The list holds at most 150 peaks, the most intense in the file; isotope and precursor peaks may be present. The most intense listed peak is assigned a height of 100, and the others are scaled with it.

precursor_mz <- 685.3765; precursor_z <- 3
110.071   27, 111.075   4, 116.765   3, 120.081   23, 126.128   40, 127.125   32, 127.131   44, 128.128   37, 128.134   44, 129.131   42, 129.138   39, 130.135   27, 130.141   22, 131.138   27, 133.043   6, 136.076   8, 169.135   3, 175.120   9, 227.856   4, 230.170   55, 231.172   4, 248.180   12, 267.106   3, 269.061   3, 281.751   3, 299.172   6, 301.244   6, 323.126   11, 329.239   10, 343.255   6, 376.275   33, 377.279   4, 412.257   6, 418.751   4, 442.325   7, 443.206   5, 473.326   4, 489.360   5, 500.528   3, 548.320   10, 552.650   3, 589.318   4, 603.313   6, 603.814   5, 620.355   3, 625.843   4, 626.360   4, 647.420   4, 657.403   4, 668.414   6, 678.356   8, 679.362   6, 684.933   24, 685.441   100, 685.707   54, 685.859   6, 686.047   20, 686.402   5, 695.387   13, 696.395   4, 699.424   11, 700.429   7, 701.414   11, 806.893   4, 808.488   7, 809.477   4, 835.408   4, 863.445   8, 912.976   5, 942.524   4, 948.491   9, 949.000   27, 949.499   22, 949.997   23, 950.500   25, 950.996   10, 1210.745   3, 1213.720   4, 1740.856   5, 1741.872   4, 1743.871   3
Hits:
- [TMT6plex]-VIQEHFAEMAASLK[TMT6plex] + a sodium ion in place of a proton (+21.982 Da) (site open), probable
Source protein: Collagen alpha-1(IX) chain (COL9A1, P20849) | Residues: 769-782 | Organism: Homo sapiens | Neutral mass: 2053.108 Da
Interpreted peaks:
* 230.170 = cleaved tag
* 128.134 = tag reporter
* 127.131 = tag reporter
* 129.131 = tag reporter
* 126.128 = tag reporter
* 129.138 = tag reporter
* 128.128 = tag reporter
* 376.275 = y1
* 127.125 = tag reporter
* 131.138 = tag reporter
* 130.135 = tag reporter
* 110.071 = imm H
* 120.081 = imm F
* 130.141 = tag reporter
* 699.424 = b4
* 329.239 = b1
* 678.356 = y10^2+
* 863.445 = y13^2+
* 442.325 = b2
* 700.429 = b4 13C
* 603.313 = b8^2+
* 301.244 = a1
* 603.814 = b8^2+ 13C
* 489.360 = y2
* 111.075 = imm H 13C
* 231.172 = cleaved tag 13C
* 806.893 = y12^2+
* 377.279 = y1 13C
* 647.420 = y4
* 418.751 = b5^2+

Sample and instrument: The sample analysed here came from Homo sapiens. Conditions of this sample: material: vitreous humor. Peptides were produced with trypsin as the protease. The fragmentation method was HCD, and the measurements were made on Orbitrap Exploris 480.